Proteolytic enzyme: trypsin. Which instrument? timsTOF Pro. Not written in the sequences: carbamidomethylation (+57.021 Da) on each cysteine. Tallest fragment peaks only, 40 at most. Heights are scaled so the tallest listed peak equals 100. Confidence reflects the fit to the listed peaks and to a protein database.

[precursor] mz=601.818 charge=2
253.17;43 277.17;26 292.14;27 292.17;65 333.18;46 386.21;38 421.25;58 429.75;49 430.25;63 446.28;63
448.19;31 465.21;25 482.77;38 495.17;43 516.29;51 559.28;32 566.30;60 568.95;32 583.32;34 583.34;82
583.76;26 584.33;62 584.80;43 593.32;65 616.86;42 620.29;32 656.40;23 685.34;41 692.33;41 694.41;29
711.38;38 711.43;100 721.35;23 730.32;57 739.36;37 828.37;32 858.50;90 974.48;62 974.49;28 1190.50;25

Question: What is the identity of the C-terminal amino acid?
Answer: Residue: arginine (R).

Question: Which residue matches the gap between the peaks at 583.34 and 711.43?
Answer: With a residue mass of 128.09, lysine (K) matches the gap of 128.09.

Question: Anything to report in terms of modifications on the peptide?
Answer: No, there is none to report.

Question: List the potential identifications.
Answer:
#1 ATGDFKHLGTR, probability 0.99

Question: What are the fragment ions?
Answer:
- y4, 446.28
- y5, 583.34
- y5²⁺, 292.17
- y6, 711.43
- y7, 858.50
- y7²⁺, 429.75
- y10²⁺, 566.30
- y6-NH3, 694.41
- b7-H2O, 739.36

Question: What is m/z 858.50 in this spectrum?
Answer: The peak at m/z 858.50 is y7: the last 7 residues (FKHLGTR), charge 1+.

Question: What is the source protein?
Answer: Aspartyl/glutamyl-tRNA(Asn/Gln) amidotransferase subunit B (gatB, Q9A5L1), residues 223 to 233.

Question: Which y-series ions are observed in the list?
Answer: y4, y5, y6, y7 and y10.